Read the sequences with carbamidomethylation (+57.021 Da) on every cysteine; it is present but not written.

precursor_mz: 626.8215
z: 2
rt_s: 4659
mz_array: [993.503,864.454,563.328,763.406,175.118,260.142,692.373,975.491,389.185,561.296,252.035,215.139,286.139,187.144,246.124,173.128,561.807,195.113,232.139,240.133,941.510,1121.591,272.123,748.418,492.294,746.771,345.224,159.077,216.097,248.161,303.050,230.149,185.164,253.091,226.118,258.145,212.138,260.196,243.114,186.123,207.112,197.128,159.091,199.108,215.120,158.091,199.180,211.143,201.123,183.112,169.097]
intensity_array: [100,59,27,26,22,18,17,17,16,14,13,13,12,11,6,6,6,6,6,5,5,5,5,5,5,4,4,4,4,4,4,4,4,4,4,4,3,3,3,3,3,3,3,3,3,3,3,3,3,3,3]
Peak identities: 175.118 y1, 232.139 y2, 345.224 y3, 492.294 y4, 563.328 y5, 692.373 y6, 763.406 y7, 864.454 y8, 993.503 y9, 1121.591 y10, 561.296 y10++, 260.142 b2, 389.185 b3, 158.091 y1-NH3, 975.491 y9-H2O, 243.114 b2-NH3, 230.149 int KE-CO, 240.133 int KE-H2O, 258.145 int KE, 272.123 int AEA
Peptide: MKETAEAFLGR
Reliability: near certain
Modifications: none
Chemical formula: C54H89N15O17S
Precursor mass error: +0.2 ppm
Matched intensity: 70%
Bond coverage: 10 of 10
Order not shown by the fragments: none

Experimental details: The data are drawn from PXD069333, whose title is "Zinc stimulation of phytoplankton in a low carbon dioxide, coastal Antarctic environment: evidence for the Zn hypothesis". The proteins had been digested by trypsin. Spectra were acquired on Orbitrap Fusion.